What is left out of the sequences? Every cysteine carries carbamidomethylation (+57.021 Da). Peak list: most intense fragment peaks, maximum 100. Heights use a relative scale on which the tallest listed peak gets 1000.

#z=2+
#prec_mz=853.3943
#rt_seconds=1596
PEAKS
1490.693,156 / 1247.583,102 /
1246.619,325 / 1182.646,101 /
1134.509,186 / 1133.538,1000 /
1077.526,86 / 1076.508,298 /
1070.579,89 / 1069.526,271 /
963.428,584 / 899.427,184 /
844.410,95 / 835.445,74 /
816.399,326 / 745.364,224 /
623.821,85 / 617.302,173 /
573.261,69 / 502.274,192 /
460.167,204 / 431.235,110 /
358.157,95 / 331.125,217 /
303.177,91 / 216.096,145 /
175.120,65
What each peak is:
175.120	y1
303.177	y2
431.235	y3
502.274	y4
617.302	y5
745.364	y6
816.399	y7
963.428	y8
1076.508	y9
1133.538	y10
1246.619	y11
623.821	y11^2+
1490.693	y13
216.096	b2
331.125	b3
460.167	b4
573.261	b5
Best candidate: SQDELGLM[Oxidation]AQDAQQR, secure, 99%
Modifications: oxidation on M8; Elemental formula: C67H112N22O28S; Calculated monoisotopic mass: 1704.7737 Da; Error: +0.2 ppm; Share of listed intensity explained: 77%; Cleavages seen: 13 of 14; Stretches of unproven order: S1-Q2

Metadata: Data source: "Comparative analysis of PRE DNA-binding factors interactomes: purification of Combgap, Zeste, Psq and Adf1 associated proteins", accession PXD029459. The sample is from Drosophila melanogaster. Recorded for this sample: strain: S2 cells; material: nuclear extract; extract: immunoprecipitation eluate. Peptides were generated by digestion with trypsin. The measurements were made on Orbitrap Fusion Lumos.